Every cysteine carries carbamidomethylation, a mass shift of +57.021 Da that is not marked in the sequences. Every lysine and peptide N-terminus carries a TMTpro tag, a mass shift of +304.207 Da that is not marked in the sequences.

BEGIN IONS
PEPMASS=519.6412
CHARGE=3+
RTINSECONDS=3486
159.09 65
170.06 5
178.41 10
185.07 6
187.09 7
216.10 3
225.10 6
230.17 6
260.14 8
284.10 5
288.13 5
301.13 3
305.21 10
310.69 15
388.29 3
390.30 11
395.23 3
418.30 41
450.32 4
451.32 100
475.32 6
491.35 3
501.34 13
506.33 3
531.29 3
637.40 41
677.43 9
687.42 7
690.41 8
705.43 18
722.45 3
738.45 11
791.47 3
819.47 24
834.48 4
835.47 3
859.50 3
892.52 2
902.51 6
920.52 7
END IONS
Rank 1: ITWNTWK
Reliability: 99%
Modified residues: only the fixed ones
Calculated mass: 1555.9008 Da
Intensity explained: 84%
Protein's organism: Homo sapiens
Matched peaks: 451.32 [y1]; 637.40 [y2]; 738.45 [y3]; 418.30 [b1]; 705.43 [b3]; 819.47 [b4]; 920.52 [b5]; 310.69 [y2-NH3²⁺]; 834.48 [y4-H2O]; 835.47 [y4-NH3]; 501.34 [b2-H2O]; 687.42 [b3-H2O]; 902.51 [b5-H2O]; 390.30 [a1]; 491.35 [a2]; 677.43 [a3]; 791.47 [a4]; 892.52 [a5]; 216.10 [int. NT]; 260.14 [int. TW-CO]; 288.13 [int. TW]; 301.13 [int. WN]; 159.09 [immonium W]; 305.21 [whole tag]

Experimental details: The origin of the sample is Homo sapiens. Recorded for this sample: strain: HCT116; material: cell lysate; extract: soluble fraction after 48-58 °C heat gradient; multiplexed treatments: water control, O-acetyl-ADP-ribose, ADP-ribose, nicotinamide, NAD, AMP (1 mM each). Cleaved with trypsin. Peptides were fragmented with HCD and the spectra were recorded on Orbitrap Fusion Lumos.